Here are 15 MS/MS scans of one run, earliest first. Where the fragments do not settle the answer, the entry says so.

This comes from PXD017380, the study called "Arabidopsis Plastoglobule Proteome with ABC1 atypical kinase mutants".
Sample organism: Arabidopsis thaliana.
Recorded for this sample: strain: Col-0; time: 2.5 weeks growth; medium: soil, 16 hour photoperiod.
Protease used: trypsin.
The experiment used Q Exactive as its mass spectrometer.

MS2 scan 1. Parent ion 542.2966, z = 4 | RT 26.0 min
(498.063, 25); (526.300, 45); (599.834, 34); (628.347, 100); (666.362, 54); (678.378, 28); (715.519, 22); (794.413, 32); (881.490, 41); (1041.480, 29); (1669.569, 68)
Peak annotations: 666.36 y5, 881.49 y7, 526.30 y9(2+), 599.83 y10(2+), 628.35 y11(2+), 794.41 b8-H2O
Best hit: EATDKPVAVGFGISKPEH(cam)VK
Probability: 0.30

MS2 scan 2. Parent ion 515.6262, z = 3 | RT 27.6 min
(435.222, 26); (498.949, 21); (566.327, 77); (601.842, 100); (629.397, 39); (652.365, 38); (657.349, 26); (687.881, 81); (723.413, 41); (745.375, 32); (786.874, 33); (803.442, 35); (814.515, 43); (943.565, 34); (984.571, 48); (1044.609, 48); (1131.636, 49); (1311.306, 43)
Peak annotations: 629.40 y5, 814.52 y6, 943.57 y7, 1044.61 y8, 1131.64 y9, 566.33 y9(2+), 601.84 y10(2+), 652.37 y11(2+), 687.88 y12(2+), 723.41 y13(2+)
Best hit: VAATASTEK(cam)LELVR
Probability: 0.75

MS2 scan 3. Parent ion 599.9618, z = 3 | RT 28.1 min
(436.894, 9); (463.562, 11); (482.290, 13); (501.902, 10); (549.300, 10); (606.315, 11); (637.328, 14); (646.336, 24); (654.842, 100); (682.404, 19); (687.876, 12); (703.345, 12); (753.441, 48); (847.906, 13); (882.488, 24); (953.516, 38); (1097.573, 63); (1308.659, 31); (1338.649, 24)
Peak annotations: 482.29 y3, 682.40 y5, 753.44 y6, 882.49 y7, 953.52 y8, 1097.57 y10, 549.30 y10(2+), 606.32 y11(2+), 1308.66 y12, 654.84 y12(2+), 646.34 y12-NH3(2+), 703.35 y13-NH3(2+)
Best hit: NFNNPNGSAEASLH(cam)IR
Probability: 0.70

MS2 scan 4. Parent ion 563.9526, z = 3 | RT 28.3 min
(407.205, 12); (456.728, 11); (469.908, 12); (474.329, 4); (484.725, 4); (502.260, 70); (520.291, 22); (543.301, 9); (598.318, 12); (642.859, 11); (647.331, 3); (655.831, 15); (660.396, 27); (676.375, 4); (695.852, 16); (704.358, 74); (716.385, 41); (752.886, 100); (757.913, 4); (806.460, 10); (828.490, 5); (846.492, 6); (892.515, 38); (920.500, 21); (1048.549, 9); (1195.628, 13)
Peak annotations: 407.21 y3, 520.29 y4, 806.46 y6, 920.50 y7, 1048.55 y8, 1195.63 y9, 598.32 y9(2+), 655.83 y10(2+), 704.36 y11(2+), 469.91 y11(3+), 752.89 y12(2+), 502.26 y12(3+)
Best hit: NAPPDFQNTK(cam)LMTR
Probability: 0.75

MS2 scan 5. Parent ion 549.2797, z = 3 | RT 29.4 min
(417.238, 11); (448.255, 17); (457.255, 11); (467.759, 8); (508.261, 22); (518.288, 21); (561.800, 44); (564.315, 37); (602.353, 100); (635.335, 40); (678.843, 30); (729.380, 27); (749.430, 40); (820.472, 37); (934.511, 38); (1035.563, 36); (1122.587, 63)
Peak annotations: no assignments
Best hit: unidentified

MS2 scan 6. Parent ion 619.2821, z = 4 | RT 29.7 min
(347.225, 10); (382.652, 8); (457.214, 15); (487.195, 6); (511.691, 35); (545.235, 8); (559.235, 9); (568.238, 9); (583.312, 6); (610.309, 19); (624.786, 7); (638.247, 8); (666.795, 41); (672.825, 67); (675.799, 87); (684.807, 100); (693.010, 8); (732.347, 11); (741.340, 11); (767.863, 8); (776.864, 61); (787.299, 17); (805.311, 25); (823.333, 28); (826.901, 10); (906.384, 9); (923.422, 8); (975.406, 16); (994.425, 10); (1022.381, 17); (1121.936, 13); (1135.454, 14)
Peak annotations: 347.23 y3, 684.81 y13(2+), 741.34 y14(2+), 776.86 y15(2+), 638.25 b7, 823.33 b9, 923.42 b20(2+), 675.80 y13-H2O(2+), 732.35 y14-H2O(2+), 767.86 y15-H2O(2+), 805.31 b9-H2O, 975.41 b11-H2O
Best hit: GGSTGYDNAVALPAGGRGDEEELSK and an aluminium ion in place of three protons (+23.958 Da), position not fixed by the fragments
Probability: 0.40

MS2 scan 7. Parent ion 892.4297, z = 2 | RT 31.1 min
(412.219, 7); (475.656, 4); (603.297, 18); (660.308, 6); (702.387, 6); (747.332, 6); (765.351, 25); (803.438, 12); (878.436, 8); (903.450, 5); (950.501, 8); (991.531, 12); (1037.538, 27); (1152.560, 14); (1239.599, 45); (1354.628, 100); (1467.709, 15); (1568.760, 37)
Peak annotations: 702.39 y6, 803.44 y7, 950.50 y8, 1037.54 y9, 1152.56 y10, 1239.60 y11, 1354.63 y12, 1467.71 y13, 1568.76 y14, 412.22 b4-H2O
Best hit: SQTIDSDSFTVQNSVR
Probability: 0.99
Chemical formula: C73H118N22O30 | Residues whose order the peaks leave open: S1-Q2, V11-R16

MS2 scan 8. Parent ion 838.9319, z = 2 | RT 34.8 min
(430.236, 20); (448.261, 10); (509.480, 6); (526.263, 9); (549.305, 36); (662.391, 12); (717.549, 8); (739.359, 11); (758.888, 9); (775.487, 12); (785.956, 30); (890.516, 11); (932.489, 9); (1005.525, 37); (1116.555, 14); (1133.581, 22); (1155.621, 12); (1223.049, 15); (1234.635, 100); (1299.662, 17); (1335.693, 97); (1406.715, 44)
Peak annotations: 448.26 y3, 549.31 y4, 662.39 y5, 890.52 y7, 1005.53 y8, 1133.58 y9, 1234.64 y10, 1335.69 y11, 1406.72 y12, 1116.56 y9-NH3, 758.89 y13-H2O(2+), 526.26 b6-H2O
Best hit: AAQATTQDDLLTW(ox)VK
Probability: 0.75

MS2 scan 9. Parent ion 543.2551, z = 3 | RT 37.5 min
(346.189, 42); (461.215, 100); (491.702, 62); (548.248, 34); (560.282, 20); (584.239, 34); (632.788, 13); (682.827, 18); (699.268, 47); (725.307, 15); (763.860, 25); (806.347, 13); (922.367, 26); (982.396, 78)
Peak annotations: 346.19 y3, 461.22 y4, 560.28 y5, 699.27 y6, 982.40 y8, 491.70 y8(2+), 548.25 y9(2+)
Best hit: VYVGNLPWDVDNGR with an aluminium ion in place of three protons (+23.958 Da) (unlocalised)
Probability: 0.40

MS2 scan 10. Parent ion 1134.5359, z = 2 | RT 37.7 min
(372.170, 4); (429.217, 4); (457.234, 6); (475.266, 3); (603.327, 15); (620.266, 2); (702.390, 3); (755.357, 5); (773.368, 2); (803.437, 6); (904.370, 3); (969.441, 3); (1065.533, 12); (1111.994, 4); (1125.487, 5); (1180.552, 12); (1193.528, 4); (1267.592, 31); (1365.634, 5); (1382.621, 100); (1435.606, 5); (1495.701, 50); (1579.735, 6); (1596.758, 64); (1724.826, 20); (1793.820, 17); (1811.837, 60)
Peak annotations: 475.27 y4, 603.33 y5, 702.39 y6, 803.44 y7, 1065.53 y9, 1180.55 y10, 1267.59 y11, 1382.62 y12, 1495.70 y13, 1596.76 y14, 1724.83 y15, 1811.84 y16, 457.23 b4, 773.37 b7, 1793.82 b16, 1579.74 y14-NH3, 755.36 b7-H2O
Best hit: VDEISQTIDSDN(deam)FTVQNSVR
Probability: 0.95
Chemical formula: C94H150N26O39 | Residues whose order the peaks leave open: V1-I4, N12-F13, N17-R20

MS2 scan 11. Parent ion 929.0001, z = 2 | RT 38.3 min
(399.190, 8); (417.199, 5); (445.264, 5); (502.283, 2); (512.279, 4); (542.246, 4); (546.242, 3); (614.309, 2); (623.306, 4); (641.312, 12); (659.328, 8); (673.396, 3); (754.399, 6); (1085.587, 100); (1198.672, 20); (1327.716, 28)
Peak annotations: 673.40 y6, 1085.59 y10, 1198.67 y11, 1327.72 y12, 417.20 b4, 659.33 b6, 399.19 b4-H2O, 512.28 b5-H2O, 641.31 b6-H2O, 754.40 b7-H2O, 542.25 PESVE internal
Best hit: LTDSIEIPESVEVLGQK
Probability: 0.90
Chemical formula: C81H137N19O30 | Residues whose order the peaks leave open: L1-S4, P8-V11, E12-K17

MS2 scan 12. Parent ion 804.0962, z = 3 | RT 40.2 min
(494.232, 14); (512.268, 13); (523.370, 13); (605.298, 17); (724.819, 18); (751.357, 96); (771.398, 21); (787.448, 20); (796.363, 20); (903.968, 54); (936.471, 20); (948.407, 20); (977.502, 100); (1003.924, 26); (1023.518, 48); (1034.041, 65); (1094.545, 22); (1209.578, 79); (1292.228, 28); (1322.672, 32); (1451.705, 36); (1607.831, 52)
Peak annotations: 751.36 y7, 936.47 y9, 1023.52 y10, 512.27 y10(2+), 1094.55 y11, 1209.58 y12, 605.30 y12(2+), 1322.67 y13, 903.97 y17(2+), 977.50 y18(2+), 1034.04 y19(2+)
Best hit: VPFLFTVK(fo)QLDASGKPDSFTGK
Probability: 0.25
Runners-up: VPFLFT(fo)VKQLDASGKPDSFTGK 0.15
Localization is not certain.

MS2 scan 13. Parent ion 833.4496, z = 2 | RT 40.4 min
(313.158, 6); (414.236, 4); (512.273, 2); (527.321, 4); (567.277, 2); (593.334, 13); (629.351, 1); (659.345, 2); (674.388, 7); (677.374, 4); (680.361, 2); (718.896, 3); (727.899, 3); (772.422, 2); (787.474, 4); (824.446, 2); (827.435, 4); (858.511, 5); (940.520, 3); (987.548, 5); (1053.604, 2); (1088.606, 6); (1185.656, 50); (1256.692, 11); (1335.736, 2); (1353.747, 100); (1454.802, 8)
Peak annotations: 414.24 y4, 527.32 y5, 674.39 y6, 787.47 y7, 858.51 y8, 987.55 y9, 1088.61 y10, 1185.66 y11, 593.33 y11(2+), 1256.69 y12, 1353.75 y13, 677.37 y13(2+), 1454.80 y14, 727.90 y14(2+), 1335.74 y13-H2O, 718.90 y14-H2O(2+), 824.45 prec-H2O(2+), 512.27 PTEAL internal, 567.28 PAPTEA internal, 659.35 PTEALF internal
Best hit: NPTPAPTEALFLLN(-nh3)GK
Probability: 0.70

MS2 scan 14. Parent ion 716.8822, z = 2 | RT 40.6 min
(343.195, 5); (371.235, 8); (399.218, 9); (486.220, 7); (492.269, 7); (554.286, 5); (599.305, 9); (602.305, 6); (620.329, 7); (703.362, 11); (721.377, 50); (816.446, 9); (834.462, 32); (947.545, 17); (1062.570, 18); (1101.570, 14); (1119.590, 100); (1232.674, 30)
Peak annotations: 620.33 y6, 721.38 y7, 834.46 y8, 947.55 y9, 486.22 b4, 599.31 b5, 703.36 y7-H2O, 816.45 y8-H2O
Best hit: DEQIILTGTSVEK
Probability: 0.90
Chemical formula: C61H105N15O24 | Residues whose order the peaks leave open: D1-I4, G8-K13

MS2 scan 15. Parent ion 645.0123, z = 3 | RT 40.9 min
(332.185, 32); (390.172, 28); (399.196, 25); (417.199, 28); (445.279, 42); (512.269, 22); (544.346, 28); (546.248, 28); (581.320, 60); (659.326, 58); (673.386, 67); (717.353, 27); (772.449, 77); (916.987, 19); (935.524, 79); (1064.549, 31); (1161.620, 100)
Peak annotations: 445.28 y4, 544.35 y5, 673.39 y6, 772.45 y7, 935.52 y8, 1064.55 y9, 1161.62 y10, 581.32 y10(2+), 417.20 b4, 659.33 b6, 512.27 b5-H2O
Best hit: LTDSIEIPEYVEVLGQK
Probability: 0.99
Chemical formula: C87H141N19O30 | Residues whose order the peaks leave open: L1-S4, I5-E6, L14-K17